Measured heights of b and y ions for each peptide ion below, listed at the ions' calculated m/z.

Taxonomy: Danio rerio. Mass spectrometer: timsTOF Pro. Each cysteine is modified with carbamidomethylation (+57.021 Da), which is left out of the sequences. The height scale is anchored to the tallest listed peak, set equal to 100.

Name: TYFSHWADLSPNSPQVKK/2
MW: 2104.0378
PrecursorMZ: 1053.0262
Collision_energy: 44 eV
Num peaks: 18
265.118 68 b2
275.208 100 y2
374.276 52 y3
412.187 73 b3
499.219 40 b4
502.335 22 y4
599.388 48 y5
636.278 22 b5
686.420 23 y6
822.357 12 b6
893.394 48 b7
897.515 24 y8
984.547 14 y9
1008.421 10 b8
1097.631 22 y10
1121.505 11 b9
1208.537 11 b10
1283.695 58 y12

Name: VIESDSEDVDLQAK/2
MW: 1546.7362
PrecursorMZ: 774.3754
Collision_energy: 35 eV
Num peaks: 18
213.160 42 b2
342.202 26 b3
346.208 62 y3
429.234 79 b4
459.293 50 y4
544.261 31 b5
574.320 100 y5
631.293 60 b6
673.388 47 y6
760.336 25 b7
788.415 23 y7
917.457 34 y8
974.431 34 b9
1004.490 62 y9
1089.458 18 b10
1119.516 21 y10
1206.548 68 y11
1335.591 35 y12

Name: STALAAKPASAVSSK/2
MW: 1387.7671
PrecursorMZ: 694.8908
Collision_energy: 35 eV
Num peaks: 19
260.124 17 b3
321.177 17 y3
373.208 24 b4
420.245 18 y4
444.245 47 b5
491.282 4 y5
515.282 29 b6
578.314 17 y6
643.377 8 b7
649.352 18 y7
746.404 100 y8
811.467 4 b9
874.499 16 y9
945.536 30 y10
969.536 4 b11
1016.573 23 y11
1068.605 4 b12
1129.658 9 y12
1155.637 5 b13

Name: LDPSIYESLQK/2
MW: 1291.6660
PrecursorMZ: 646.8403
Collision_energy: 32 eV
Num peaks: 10
229.118 26 b2
275.171 46 y2
475.287 100 y4
526.287 44 b5
604.330 12 y5
767.393 99 y6
880.477 54 y7
967.509 13 y8
1064.562 60 y9
1179.589 14 y10

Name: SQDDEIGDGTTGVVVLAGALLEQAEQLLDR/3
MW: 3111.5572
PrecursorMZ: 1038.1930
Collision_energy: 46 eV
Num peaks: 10
403.230 20 y3
446.152 55 b4
575.194 61 b5
644.373 73 y5
688.278 43 b6
773.415 18 y6
844.452 78 y7
860.327 96 b8
1101.553 100 y9
1214.638 22 y10

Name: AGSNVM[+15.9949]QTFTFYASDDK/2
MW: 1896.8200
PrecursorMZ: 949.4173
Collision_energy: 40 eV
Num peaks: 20
262.140 42 y2
330.141 40 b4
377.167 46 y3
429.209 47 b5
464.199 100 y4
535.236 43 y5
576.245 60 b6
698.299 44 y6
704.303 19 b7
805.351 26 b8
845.368 79 y7
946.415 9 y8
952.419 16 b9
1053.467 9 b10
1093.484 31 y9
1194.531 91 y10
1200.535 13 b11
1322.590 42 y11
1363.599 32 b12
1434.636 23 b13

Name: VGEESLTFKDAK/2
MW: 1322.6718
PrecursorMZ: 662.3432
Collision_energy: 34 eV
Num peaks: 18
218.150 61 y2
286.140 43 b3
333.177 54 y3
415.182 57 b4
461.272 63 y4
502.214 19 b5
608.340 24 y5
615.298 29 b6
709.388 100 y6
716.346 23 b7
822.472 43 y7
909.504 58 y8
991.509 17 b9
1038.547 63 y9
1106.536 8 b10
1167.589 9 y10
1177.573 30 b11
1224.611 17 y11

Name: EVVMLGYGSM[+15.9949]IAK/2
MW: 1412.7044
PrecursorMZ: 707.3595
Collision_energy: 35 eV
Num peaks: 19
218.150 55 y2
229.118 87 b2
328.187 99 b3
331.234 11 y3
459.227 45 b4
478.269 70 y4
565.301 52 y5
572.311 46 b5
622.323 41 y6
629.333 79 b6
785.386 22 y7
792.396 24 b7
842.408 100 y8
849.417 60 b8
955.492 61 y9
1083.485 11 b10
1086.532 27 y10
1185.601 10 y11
1267.606 38 b12